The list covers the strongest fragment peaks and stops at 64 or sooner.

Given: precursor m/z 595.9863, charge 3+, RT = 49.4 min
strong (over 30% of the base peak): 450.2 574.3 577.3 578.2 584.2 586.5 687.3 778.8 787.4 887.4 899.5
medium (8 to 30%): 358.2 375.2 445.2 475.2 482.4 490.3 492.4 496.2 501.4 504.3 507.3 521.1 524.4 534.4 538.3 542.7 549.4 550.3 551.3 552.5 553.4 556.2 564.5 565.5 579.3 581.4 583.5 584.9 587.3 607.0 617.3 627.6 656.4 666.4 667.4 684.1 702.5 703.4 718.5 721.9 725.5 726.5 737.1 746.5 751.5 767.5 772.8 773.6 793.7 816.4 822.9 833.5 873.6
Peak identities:
mz,ion
450.2,y8^2
475.2,y4
507.3,y9^2
550.3,b11^2
574.3,y5
607.0,b12^2
656.4,b13^2
687.3,y6
702.5,b7
721.9,y14^2
787.4,y15^2
887.4,b9
899.5,y8
Top candidate: VIMSTGLANPDLVEQAK
Est. probability: 0.99
Other contenders: none
Modified residues: none
Cleavages seen: 8 of 16
Precursor neutral mass: 1784.937 Da
Order taken from the database: V1-I2, S4-L7, P10-D11, E14-K17

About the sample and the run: Protease: trypsin. Run on LTQ Orbitrap Velos, fragmented with CID. Fragments were measured at unit resolution, so match them within 0.5 m/z.